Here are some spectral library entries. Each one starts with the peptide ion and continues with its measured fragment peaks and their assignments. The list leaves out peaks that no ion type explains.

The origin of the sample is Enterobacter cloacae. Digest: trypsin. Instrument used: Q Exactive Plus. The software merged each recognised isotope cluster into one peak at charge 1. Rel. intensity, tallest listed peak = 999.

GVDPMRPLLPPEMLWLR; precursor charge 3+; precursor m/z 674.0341
157.098, 57 [b2]
159.092, 29 [immonium W]
175.120, 112 [y1]
183.151, 23 [internal PL-28]
199.108, 18 [internal PE-28]
211.145, 21 [internal PL]
227.104, 37 [internal PE]
271.176, 34 [y2-17]
272.127, 20 [b3]
288.205, 26 [y2]
324.158, 22 [internal PPE]
385.205, 46 [internal PMR]
474.283, 47 [y3]
587.369, 43 [y4]
595.344, 38 [internal PMRPL]
656.327, 34 [b6]
708.427, 185 [internal PMRPLL]
718.412, 115 [y5]
754.362, 20 [internal PPEMLW]
838.465, 29 [a8]
847.455, 98 [y6]
866.460, 99 [b8]
944.506, 713 [y7]
951.549, 228 [a9]
979.544, 459 [b9]
1041.560, 999 [y8]
1364.776, 32 [y11]
1748.978, 594 [y14]
1864.014, 137 [y15]
Confidence in the match: 0.99

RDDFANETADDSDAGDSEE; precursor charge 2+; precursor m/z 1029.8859
148.060, 85 [y1]
189.087, 115 [internal SE-28]
199.072, 149 [internal SE-18]
217.082, 294 [internal SE]
244.095, 122 [internal NE]
259.092, 441 [y2-18]
364.137, 201 [y3]
387.166, 223 [b3]
389.132, 143 [internal ADDS]
534.232, 199 [b4]
605.275, 283 [b5]
607.226, 159 [y6]
717.775, 99 [b13-18^2]
719.313, 465 [b6]
848.356, 815 [b7]
949.409, 419 [b8]
1020.441, 279 [b9]
1135.470, 333 [b10]
1250.498, 297 [b11]
1337.529, 178 [b12]
1452.548, 999 [b13]
1523.596, 538 [b14]
1695.642, 420 [b16]
Confidence in the match: 0.99